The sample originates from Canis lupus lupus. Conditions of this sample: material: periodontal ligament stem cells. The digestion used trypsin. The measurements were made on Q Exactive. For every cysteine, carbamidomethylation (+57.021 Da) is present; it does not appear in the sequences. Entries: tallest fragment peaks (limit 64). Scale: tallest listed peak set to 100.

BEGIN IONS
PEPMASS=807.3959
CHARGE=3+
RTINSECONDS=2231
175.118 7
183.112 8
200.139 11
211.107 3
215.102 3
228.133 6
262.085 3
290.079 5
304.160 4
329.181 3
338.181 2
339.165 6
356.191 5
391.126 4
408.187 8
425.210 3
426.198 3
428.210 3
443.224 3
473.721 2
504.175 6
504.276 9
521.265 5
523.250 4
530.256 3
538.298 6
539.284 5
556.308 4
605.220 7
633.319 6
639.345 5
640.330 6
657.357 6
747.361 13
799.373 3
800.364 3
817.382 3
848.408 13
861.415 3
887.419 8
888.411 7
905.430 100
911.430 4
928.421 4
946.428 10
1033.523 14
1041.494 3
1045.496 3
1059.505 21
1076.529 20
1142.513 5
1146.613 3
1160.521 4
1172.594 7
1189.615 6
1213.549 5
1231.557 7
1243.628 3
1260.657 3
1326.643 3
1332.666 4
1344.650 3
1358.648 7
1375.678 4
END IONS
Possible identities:
1) QVQSLTCEVDALK[Carbamyl]GTNESLER | 90%
Modified residues: carbamylation on K13 | Calculated mass: 2419.1649 Da | Mass error: +0.4 ppm | Bond coverage: 18 of 20 | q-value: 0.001 | Precursor neutral mass: 2419.166 Da
Assigned peaks:
905.430 y8
1059.505 y9-17
1076.529 y9
848.408 y7
747.361 y6
200.139 a2
946.428 b8
504.276 y4
887.419 y8-18
175.118 y1
1172.594 y10-17
1358.648 y12-17
888.411 y8-17
1231.557 b11
633.319 y5
504.175 int. CEVD
339.165 b3-17
228.133 b2
538.298 b5-18
1189.615 y10
640.330 b6-17
657.357 b6
1213.549 b11-18
356.191 b3
290.079 int. CE
539.284 b5-17
1142.513 b10-18
639.345 b6-18
1375.678 y12
556.308 b5
1160.521 b10
928.421 b8-18
304.160 y2
391.126 int. TCE
426.198 b4-17
443.224 b4
1243.628 y11-17
1326.643 b12-18
211.107 b2-17
425.210 b4-18
817.382 b7
262.085 int. TC
1260.657 y11
1344.650 b12
1045.496 b9
800.364 b7-17
799.373 b7-18
215.102 int. VD
530.256 y9-17(2+)
329.181 int. QSL
338.181 b3-18